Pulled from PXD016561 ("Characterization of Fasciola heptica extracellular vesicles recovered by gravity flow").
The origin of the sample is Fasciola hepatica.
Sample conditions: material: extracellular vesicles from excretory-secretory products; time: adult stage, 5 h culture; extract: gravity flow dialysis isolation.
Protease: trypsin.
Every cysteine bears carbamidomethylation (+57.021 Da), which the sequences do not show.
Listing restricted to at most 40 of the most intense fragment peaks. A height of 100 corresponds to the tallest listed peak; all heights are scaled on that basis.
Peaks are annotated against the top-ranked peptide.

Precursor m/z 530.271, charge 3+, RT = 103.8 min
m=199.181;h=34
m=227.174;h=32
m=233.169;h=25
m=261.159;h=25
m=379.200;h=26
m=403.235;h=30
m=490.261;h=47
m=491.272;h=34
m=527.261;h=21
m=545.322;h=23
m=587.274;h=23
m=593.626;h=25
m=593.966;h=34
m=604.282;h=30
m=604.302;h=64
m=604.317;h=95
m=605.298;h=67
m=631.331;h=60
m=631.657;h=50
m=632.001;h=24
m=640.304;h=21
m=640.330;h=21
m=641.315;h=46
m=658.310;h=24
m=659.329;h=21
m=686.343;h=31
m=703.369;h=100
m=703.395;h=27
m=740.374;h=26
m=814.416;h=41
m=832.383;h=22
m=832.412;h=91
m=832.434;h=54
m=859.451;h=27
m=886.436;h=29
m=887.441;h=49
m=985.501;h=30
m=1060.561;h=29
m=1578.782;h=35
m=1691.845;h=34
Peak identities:
y(5): 490.26
y(6): 604.30
y(7): 703.37
y(8): 832.41
b(2): 261.16
b(7): 886.44
b(8): 985.50
y(6)-NH3: 587.27
y(7)-NH3: 686.34
b(5)-H2O: 640.30
Plausible peptides:
- LFFSYVEVNSNAAK 90%
Molecular formula: C74H109N17O22
Calculated monoisotopic mass: 1587.7933 Da
Share of listed intensity explained: 30%
From protein: PDZ domain-containing protein (D915_003559, A0A4E0RDX9)
Protein positions: 116-129
Protein's organism: Fasciola hepatica
Order taken from the database: L1-F2, F3-V6, S10-K14